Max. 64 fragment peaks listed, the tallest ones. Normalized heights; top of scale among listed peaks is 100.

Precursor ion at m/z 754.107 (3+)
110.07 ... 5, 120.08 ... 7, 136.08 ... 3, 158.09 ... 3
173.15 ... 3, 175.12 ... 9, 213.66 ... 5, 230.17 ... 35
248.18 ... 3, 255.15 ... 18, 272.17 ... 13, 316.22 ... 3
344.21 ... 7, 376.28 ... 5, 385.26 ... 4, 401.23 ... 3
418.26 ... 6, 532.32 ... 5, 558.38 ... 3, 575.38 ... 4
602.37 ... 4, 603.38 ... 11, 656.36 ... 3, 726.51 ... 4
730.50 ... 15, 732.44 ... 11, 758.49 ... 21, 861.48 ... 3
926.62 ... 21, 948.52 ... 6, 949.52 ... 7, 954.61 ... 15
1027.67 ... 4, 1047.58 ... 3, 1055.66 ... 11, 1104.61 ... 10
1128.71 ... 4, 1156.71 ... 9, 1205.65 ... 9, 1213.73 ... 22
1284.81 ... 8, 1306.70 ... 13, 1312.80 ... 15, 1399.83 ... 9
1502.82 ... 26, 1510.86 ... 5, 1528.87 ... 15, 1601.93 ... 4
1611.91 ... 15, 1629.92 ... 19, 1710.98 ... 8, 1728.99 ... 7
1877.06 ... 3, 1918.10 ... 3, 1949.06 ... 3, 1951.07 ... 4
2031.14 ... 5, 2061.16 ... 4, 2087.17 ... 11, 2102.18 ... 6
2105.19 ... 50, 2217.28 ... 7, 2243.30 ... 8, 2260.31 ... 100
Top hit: (+229.16)-NGK(+229.16)PVTTGVSETVFLPR
Certainty: 99%
Formula: C96[13C]8H172N24[15N]2O29 | Calculated monoisotopic mass: 2259.2993 Da | Intensity explained: 75% | Bonds covered: 15 of 16 | Protein: HLA class II histocompatibility antigen, DR alpha chain (HLA-DRA, P01903) | Protein positions: 149-165 | Taxon: Homo sapiens | Neutral mass: 2259.299 Da | Residues whose order the peaks leave open: P4-V5
Fragment matches: [(2260.31, "prec"), (230.17, "intact tag"), (1502.82, "y14"), (1213.73, "b8"), (926.62, "a5"), (758.49, "b3"), (1629.92, "b12"), (255.15, "y2-17"), (730.50, "a3"), (1611.91, "b12-18"), (954.61, "b5"), (1312.80, "b9"), (1528.87, "b11"), (1306.70, "y12"), (272.17, "y2"), (1055.66, "b6"), (732.44, "y6"), (1104.61, "y10"), (1205.65, "y11"), (1399.83, "b10"), (175.12, "y1"), (1156.71, "b7"), (1284.81, "a9"), (1710.98, "b13-18"), (1728.99, "b13"), (120.08, "F immonium"), (344.21, "b1"), (948.52, "y8"), (532.32, "y4"), (1510.86, "b11-18"), (1601.93, "a12"), (1128.71, "a7"), (1027.67, "a6"), (385.26, "y3"), (861.48, "y7"), (1047.58, "y9"), (401.23, "b2"), (158.09, "y1-17"), (316.22, "a1")]

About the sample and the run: Derived from Homo sapiens. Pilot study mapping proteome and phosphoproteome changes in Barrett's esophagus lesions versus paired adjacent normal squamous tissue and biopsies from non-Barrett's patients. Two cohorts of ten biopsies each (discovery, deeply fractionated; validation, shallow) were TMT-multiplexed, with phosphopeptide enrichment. Experimental condition: material: esophageal biopsy; multiplexed: Barrett's esophagus, paired adjacent normal and non-Barrett's control biopsies. Proteins were proteolysed with trypsin. Run on Q Exactive HF-X. Processing: isotope clusters collapsed and converted to charge 1; other peaks left as measured.